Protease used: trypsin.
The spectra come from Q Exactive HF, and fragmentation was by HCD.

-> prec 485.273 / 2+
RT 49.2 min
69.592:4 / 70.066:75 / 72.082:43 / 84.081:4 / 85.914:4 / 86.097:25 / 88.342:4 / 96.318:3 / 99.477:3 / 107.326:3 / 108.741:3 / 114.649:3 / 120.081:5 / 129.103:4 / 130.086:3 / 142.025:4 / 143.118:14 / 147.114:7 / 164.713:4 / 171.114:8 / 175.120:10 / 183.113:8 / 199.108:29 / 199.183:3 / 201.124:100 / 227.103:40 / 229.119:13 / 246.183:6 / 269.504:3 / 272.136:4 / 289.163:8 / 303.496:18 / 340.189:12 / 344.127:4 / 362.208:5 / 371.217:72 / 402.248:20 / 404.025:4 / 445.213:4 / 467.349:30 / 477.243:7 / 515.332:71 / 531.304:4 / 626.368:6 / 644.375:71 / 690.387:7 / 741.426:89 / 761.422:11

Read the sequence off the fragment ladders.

The uncharged mass of the precursor at m/z 485.273 (2+) is 968.531 Da.

Start at 19.018 (water plus a proton) and follow the y series from the C-terminus:
y1 175.120: +156.102 = R
y2 289.163: +114.043 = N
y3 402.248: +113.085 = L/I
y4 515.332: +113.084 = L/I
y5 644.375: +129.043 = E
y6 741.426: +97.051 = P
How far from the last y ion to MH+? 228.11 = possibly D + L/I, or E + V, or M + P (order not shown)

Result: <228.11>PELLNR, incomplete where a mass is shown. Each L may be isoleucine.

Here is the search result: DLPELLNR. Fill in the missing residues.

- DL: calculated 228.111, observed 228.11
The whole peptide comes to 968.529 Da, against 968.531 measured.

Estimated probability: 99%
Assignments: 70.066 -> Imm-P | 86.097 -> Imm-L/I | 175.120 -> y1 | 199.108 -> PE-CO internal | 201.124 -> a2 | 227.103 -> PE internal | 229.119 -> b2 | 272.136 -> y2-NH3 | 289.163 -> y2 | 340.189 -> LPE internal | 371.217 -> y6²⁺ | 402.248 -> y3 | 515.332 -> y4 | 626.368 -> y5-H2O | 644.375 -> y5 | 741.426 -> y6